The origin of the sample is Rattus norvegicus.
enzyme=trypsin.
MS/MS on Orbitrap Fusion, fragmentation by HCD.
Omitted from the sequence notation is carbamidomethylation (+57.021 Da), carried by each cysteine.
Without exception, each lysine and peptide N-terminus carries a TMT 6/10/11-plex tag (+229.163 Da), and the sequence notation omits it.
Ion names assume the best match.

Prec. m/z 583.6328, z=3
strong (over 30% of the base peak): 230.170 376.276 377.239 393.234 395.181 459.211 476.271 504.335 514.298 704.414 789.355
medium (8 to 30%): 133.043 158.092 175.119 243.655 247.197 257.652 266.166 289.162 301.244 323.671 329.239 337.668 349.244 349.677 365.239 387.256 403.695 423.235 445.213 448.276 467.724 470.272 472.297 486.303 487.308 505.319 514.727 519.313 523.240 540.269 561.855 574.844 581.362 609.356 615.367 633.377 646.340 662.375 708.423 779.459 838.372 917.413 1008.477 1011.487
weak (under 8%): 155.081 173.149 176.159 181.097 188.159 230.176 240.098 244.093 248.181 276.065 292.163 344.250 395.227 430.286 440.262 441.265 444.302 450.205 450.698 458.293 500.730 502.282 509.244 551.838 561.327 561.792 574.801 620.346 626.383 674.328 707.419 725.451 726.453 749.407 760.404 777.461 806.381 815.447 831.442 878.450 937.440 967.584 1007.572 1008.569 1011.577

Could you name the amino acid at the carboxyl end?
Lysine (K)

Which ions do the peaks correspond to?
230.17: whole tag | 395.18: b4++ | 514.30: b2+ | 376.28: y1+ | 459.21: b5++ | 789.36: b4+ | 377.24: b1+ | 504.34: y2+ | 704.41: y4+ | 633.38: y3+ | 487.31: y2-NH3+ | 486.30: a2+ | 257.65: b2++ | 337.67: b3++ | 615.37: y3-H2O+ | 523.24: b6++ | 133.04: immonium C(cam) | 646.34: a3+ | 917.41: b5+ | 349.24: a1+ | 514.73: b6-NH3++ | 815.45: y5-NH3+ | 450.70: b5-NH3++ | 674.33: b3+ | 450.21: b5-H2O++

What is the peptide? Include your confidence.
FHCDQQAEQK, confident, 99%

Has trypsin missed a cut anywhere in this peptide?
Missed sites: 0.

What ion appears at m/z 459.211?
The ion b5++ accounts for m/z 459.211: the first 5 residues (FHCDQ), charge 2+.

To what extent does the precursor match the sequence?
By calculation the m/z is 583.6312, which means an error of +2.8 ppm.

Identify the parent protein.
Capping protein inhibiting regulator of actin dynamics (Cracd, A0ABK0LCY4), residues 964 to 973 (shared; other genes: 1).